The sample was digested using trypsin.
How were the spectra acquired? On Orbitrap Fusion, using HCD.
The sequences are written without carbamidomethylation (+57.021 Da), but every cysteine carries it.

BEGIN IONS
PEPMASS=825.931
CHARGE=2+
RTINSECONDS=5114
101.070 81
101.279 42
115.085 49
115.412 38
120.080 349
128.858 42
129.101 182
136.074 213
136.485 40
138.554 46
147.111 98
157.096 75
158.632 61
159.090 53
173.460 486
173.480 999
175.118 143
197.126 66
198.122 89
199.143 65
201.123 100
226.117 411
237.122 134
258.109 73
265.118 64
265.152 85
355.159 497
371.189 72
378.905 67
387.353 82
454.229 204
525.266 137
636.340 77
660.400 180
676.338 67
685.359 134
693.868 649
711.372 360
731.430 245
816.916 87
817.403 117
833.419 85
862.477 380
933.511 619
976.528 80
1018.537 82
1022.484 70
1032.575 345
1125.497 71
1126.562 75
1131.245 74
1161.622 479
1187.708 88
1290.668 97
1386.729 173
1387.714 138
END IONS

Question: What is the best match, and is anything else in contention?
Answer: YTPQEVAMATVTALR
Confidence: confident, 99%

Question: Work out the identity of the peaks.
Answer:
immonium Q 101.070
immonium Y 136.074
y1 175.118
internal PQ-CO 198.122
internal TV 201.123
internal PQ 226.117
a2 237.122
b2 265.118
internal PQE 355.159
internal PQEV 454.229
internal PQEVA 525.266
y12-H2O²⁺ 636.340
y6 660.400
y13-NH3²⁺ 685.359
y13²⁺ 693.868
y7 731.430
precursor-H2O²⁺ 816.916
precursor-NH3²⁺ 817.403
y8 862.477
y9 933.511
y10 1032.575
y11 1161.622
y13 1386.729